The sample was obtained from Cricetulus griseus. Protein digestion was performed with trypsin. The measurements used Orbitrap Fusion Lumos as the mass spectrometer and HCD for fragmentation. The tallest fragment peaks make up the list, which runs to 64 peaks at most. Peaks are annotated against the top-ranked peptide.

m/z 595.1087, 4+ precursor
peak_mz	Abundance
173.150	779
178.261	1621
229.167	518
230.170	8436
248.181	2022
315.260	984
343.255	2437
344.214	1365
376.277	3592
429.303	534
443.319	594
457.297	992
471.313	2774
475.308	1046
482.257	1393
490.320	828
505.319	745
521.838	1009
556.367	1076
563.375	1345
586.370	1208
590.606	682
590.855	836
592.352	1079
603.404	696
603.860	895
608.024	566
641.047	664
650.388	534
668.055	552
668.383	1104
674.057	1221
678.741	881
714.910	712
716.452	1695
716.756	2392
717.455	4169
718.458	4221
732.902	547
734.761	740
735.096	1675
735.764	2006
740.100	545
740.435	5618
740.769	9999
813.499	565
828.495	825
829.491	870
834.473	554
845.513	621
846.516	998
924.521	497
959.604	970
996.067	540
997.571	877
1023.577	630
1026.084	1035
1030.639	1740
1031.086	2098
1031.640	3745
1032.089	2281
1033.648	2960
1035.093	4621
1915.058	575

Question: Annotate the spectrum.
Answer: 376.277 y(1), 505.319 y(2), 592.352 y(3), 475.308 y(4) 2+, 603.860 y(6) 2+, 668.383 y(7) 2+, 732.902 y(8) 2+, 608.024 y(9) 3+, 641.047 y(10) 3+, 678.741 y(11) 3+, 344.214 b(1), 457.297 b(2), 556.367 b(3), 521.838 b(5) 2+, 650.388 b(7) 2+, 714.910 b(8) 2+, 668.055 b(11) 3+, 429.303 a(2), 590.606 prec-H2O 4+, 590.855 prec-NH3 4+, 230.170 tag ion

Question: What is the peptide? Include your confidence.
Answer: [+229.1629]-NLVK[+229.1629]EEQEK[+229.1629]SEK[+229.1629]
Confidence: 99%
Also possible: -

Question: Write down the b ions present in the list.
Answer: b1, b2, b3, b5, b7, b8 and b11.

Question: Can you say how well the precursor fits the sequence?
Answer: From the calculated m/z, 595.1082, an error of +0.9 ppm follows.

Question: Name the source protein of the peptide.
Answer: ADP-ribosylation factor-binding protein GGA2 isoform X4 (LOC100754853, A0A8C2MHD1), residues 219 to 230 (other genes whose proteins hold it: 1).